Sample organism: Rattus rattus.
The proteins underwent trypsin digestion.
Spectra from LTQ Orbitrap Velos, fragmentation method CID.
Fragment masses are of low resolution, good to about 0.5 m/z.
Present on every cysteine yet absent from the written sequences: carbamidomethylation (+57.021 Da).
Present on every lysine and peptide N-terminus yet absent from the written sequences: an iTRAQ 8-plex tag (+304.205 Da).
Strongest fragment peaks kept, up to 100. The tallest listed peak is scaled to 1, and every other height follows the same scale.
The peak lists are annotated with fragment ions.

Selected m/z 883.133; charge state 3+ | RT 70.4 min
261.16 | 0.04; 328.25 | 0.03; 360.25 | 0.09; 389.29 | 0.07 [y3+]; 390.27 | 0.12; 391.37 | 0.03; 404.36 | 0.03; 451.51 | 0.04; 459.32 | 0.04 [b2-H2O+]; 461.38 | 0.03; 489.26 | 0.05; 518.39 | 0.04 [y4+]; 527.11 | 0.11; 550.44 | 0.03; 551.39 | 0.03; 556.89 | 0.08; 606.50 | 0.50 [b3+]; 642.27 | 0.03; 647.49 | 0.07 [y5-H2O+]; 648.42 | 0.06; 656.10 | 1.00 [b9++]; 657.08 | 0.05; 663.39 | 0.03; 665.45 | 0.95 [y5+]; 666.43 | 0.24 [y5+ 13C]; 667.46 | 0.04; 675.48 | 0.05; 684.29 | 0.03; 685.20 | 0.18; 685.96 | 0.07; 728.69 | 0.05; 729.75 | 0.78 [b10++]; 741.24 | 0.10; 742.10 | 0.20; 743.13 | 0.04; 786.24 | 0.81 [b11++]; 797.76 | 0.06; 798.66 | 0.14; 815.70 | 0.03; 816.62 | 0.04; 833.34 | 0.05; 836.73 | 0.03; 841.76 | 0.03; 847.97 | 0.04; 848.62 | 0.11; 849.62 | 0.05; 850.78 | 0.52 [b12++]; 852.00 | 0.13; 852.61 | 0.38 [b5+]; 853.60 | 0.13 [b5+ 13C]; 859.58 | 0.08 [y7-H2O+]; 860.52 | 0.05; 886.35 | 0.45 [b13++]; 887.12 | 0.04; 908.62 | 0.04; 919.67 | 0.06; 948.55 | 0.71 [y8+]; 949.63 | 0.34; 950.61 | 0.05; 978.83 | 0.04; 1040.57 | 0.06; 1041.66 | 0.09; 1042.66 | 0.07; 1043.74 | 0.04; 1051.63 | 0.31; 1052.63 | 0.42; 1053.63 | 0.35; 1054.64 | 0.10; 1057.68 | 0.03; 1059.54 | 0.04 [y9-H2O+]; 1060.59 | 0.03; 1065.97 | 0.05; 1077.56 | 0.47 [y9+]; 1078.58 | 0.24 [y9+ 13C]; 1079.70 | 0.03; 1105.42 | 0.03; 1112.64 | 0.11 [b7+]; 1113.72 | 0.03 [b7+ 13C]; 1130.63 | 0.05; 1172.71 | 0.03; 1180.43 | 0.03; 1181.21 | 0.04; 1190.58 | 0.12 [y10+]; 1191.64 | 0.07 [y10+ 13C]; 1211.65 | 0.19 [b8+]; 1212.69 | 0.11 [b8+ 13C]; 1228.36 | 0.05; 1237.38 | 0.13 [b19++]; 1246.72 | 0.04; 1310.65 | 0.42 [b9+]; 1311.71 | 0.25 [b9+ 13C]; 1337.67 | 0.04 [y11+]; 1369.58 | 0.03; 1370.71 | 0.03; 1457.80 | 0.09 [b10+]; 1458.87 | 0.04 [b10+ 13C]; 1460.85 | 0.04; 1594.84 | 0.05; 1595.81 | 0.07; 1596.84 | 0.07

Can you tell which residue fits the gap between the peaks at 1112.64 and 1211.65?
Observed 99.01, residue mass 99.07, matched to valine (V).

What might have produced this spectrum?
{"TAEFVPYVVFIEAPDFETLR": "near certain, 99%"}

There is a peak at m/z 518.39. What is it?
That's y4+ at m/z 518.39, in other words the last 4 residues (ETLR), charge 1+.

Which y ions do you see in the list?
y3, y4, y5, y8, y9, y10 and y11.